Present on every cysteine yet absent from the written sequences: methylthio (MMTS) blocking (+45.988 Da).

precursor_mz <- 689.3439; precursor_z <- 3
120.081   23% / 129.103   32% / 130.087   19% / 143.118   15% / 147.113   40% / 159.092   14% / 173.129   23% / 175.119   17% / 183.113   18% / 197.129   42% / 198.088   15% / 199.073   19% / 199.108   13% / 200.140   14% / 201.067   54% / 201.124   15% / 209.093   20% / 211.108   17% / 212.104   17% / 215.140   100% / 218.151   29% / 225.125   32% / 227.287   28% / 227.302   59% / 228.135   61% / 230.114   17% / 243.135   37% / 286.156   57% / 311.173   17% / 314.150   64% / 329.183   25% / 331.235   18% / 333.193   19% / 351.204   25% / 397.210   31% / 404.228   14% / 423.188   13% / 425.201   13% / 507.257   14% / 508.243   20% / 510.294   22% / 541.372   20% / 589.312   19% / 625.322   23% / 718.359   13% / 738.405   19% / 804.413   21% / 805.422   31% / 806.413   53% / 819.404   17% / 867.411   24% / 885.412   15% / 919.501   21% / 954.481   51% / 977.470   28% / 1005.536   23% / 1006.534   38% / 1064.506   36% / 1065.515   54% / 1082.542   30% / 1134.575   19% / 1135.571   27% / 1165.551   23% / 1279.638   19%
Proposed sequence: QPGLEMQTVQSELDLSYK
Reliability: 90%
Mods: none
Chemical formula: C89H144N22O32S
Precursor mass error: +2.9 ppm
Matched intensity: 27%
Bond coverage: 8 of 17
Observed mass: 2065.010 Da
Residues whose order the peaks leave open: Q1-T8, S11-E12, S16-Y17
Annotated peaks: 147.11 y1 | 397.21 y3 | 199.11 y3++ | 510.29 y4 | 625.32 y5 | 738.41 y6 | 954.48 y8 | 1082.54 y9 | 885.41 b8 | 129.10 y1-H2O | 130.09 y1-NH3 | 1065.52 y9-NH3 | 209.09 b2-NH3 | 507.26 b5-H2O | 508.24 b5-NH3 | 867.41 b8-H2O | 311.17 QTV-H2O internal | 329.18 QTV internal

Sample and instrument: Source species: Arabidopsis thaliana. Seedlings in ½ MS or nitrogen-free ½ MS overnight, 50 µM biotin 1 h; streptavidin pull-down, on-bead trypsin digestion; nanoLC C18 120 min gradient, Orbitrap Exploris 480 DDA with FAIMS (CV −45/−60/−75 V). Experimental condition: strain: Col-0; material: seedlings, 7-day-old; extract: streptavidin pull-down of biotinylated proteins, on-bead trypsin digest. Proteolysis was carried out with trypsin. MS instrument: Orbitrap Exploris 480 | fragmentation: HCD.